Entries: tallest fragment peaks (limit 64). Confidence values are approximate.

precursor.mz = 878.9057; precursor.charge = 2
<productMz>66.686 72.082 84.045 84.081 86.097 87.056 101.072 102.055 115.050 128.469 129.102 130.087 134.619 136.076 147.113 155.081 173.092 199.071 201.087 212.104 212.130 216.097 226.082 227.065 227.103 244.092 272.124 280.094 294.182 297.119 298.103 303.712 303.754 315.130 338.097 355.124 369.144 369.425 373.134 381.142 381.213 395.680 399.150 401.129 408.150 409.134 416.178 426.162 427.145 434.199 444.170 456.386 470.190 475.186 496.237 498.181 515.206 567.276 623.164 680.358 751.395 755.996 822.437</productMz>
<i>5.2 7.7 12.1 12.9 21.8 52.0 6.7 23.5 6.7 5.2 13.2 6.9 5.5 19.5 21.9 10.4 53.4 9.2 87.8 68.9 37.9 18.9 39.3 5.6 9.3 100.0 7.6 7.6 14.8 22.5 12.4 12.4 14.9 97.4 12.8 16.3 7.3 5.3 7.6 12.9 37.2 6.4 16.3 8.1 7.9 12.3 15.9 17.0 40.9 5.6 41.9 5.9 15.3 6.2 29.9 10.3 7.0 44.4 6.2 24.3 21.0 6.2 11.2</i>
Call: AENEAEYQAALADSFK (very strong)
Chemical formula: C76H113N19O29; Source protein: D-alanine--D-alanine ligase (ddl, A0ABM9MTG1); Residues: 193-208
Assigned peaks:
  147.113 y1
  294.182 y2
  381.213 y3
  496.237 y4
  567.276 y5
  680.358 y6
  751.395 y7
  822.437 y8
  201.087 b2
  315.130 b3
  444.170 b4
  515.206 b5
  129.102 y1-H2O
  130.087 y1-NH3
  297.119 b3-H2O
  298.103 b3-NH3
  426.162 b4-H2O
  427.145 b4-NH3
  498.181 b5-NH3
  173.092 a2
  416.178 a4
  216.097 internal-EN-CO
  226.082 internal-EN-H2O
  244.092 internal-EN
  355.124 internal-ENE-H2O
  373.134 internal-ENE
  84.045 Imm-E-H2O
  84.081 Imm-K-NH3
  86.097 Imm-L/I
  87.056 Imm-N
  101.072 Imm-Q
  102.055 Imm-E
  136.076 Imm-Y

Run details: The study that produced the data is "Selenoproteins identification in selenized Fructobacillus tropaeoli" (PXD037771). The sample derives from Fructobacillus tropaeoli. Sample conditions: strain: CRL 2034; material: cell-free extract; medium: MRSf; time: 24 h growth; extract: size-exclusion chromatography selenium peak fraction, trypsin digest. Digestion enzyme: trypsin. Data were collected with HCD fragmentation on Q Exactive HF.